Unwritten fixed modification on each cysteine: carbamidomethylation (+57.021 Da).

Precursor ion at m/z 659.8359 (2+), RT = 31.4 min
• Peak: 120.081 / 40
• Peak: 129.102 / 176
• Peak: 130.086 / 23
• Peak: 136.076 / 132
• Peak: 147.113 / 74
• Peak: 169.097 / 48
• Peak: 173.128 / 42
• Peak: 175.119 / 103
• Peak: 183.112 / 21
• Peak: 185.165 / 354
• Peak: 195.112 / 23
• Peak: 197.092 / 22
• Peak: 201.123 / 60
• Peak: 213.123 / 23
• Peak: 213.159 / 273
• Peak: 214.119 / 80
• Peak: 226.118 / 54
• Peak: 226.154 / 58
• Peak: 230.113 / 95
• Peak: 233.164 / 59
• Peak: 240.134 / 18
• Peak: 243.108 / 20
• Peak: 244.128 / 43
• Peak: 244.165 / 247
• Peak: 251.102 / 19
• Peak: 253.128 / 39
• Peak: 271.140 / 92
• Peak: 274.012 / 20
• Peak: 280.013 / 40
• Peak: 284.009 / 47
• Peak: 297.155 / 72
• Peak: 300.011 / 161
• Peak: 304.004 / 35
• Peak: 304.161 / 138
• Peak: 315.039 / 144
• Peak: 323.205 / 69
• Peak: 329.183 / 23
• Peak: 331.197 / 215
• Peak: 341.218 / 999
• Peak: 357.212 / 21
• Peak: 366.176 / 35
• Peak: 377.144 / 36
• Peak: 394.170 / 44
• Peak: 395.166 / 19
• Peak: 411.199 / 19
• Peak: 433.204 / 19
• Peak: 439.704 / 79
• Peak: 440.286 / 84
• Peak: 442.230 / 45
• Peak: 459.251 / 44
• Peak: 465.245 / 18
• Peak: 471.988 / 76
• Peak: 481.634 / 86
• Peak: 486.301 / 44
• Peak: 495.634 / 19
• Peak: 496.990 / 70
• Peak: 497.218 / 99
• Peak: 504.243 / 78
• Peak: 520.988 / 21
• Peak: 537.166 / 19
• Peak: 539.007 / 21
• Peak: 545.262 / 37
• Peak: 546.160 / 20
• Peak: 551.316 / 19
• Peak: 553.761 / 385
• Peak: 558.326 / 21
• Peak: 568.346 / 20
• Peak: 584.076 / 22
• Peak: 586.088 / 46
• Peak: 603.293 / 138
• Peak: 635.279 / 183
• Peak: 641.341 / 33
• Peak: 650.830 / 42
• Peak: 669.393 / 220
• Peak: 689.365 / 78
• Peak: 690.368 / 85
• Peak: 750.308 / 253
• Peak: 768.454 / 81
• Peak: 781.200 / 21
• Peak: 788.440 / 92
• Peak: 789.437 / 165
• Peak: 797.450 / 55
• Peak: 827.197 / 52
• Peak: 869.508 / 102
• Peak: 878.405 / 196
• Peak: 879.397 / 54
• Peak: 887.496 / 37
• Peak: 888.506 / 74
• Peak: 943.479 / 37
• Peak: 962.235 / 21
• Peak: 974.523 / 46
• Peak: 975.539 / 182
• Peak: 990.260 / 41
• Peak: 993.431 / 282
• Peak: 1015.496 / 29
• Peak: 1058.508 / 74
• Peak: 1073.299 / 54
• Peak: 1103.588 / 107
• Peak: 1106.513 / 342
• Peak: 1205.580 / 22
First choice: LVLDKDMAEEGV 0.90
Monoisotopic mass: 1317.6486 Da | Mass error: +6.5 ppm | Intensity explained: 31% | Bond coverage: 8 of 11 | Protein match: BTB/POZ domain-containing protein KCTD17 (KCTD17, Q8N5Z5) | Residues: 90-101 | Taxon: Homo sapiens | Stretches of unproven order: E9-V12
Assignments:
553.761 y10^2
185.165 a2
1106.513 y10
993.431 y9
213.159 b2
750.308 y7
878.405 y8
635.279 y6
603.293 y11^2
497.218 y9^2
439.704 y8^2
504.243 y5
650.830 parent-18^2
1205.580 y11
433.204 y4

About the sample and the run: Biological source: Homo sapiens. These are HCD spectra.